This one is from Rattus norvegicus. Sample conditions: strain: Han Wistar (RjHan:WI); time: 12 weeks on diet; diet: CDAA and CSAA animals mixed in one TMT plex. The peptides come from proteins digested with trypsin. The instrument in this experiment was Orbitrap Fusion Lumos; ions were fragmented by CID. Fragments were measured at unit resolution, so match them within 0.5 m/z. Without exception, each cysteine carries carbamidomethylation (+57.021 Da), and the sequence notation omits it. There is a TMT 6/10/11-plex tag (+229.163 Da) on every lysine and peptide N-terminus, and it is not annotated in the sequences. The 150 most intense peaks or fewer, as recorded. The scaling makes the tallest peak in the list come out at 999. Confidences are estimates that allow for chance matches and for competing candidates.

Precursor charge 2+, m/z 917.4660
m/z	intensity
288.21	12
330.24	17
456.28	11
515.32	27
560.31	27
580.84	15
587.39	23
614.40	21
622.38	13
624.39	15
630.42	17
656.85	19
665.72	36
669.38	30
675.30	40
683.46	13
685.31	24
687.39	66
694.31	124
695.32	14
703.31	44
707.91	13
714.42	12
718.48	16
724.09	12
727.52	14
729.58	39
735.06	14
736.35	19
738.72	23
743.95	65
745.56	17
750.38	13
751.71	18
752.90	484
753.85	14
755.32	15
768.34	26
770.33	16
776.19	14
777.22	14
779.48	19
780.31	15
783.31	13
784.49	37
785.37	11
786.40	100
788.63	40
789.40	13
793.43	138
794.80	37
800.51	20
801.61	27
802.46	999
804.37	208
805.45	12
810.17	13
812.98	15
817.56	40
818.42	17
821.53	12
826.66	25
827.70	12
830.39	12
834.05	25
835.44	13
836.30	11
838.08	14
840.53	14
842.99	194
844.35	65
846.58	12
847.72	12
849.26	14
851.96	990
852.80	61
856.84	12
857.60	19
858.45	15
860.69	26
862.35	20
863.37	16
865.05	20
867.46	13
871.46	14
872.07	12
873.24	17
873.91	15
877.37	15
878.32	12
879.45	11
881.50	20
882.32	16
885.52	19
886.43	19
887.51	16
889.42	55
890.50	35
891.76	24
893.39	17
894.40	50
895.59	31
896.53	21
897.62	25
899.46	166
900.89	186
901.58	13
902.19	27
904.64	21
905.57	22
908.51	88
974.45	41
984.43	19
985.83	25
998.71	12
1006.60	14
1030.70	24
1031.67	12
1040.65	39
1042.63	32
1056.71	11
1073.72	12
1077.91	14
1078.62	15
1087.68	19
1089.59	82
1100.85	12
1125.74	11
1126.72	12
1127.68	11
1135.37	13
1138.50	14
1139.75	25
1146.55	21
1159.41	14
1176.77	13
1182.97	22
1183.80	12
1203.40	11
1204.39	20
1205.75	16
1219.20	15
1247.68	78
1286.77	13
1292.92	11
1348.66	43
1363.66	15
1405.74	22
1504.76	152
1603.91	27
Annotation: y6 at 587.39, y11 at 1030.70, b3 at 560.31, b4 at 675.30, b5 at 804.37, b7 at 974.45, b8 at 1089.59, b9 at 1146.55, b10 at 1247.68, b11 at 1348.66, b12 at 1405.74, b13 at 1504.76, b14 at 1603.91, b5-H2O at 786.40, b6-H2O at 899.46, a6 at 889.42, p-H2O^2+ at 908.51, b5 iso1 at 805.45, y11 iso1 at 1031.67
Proposed sequence: SQDDEIGDGTTGVVVL 99%
PTMs: only the fixed ones | Chemical formula: C74[13C]4H129N18[15N]O31 | Calculated monoisotopic mass: 1832.9206 Da | Explained intensity: 18% | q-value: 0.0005 | Measured neutral mass: 1832.917 Da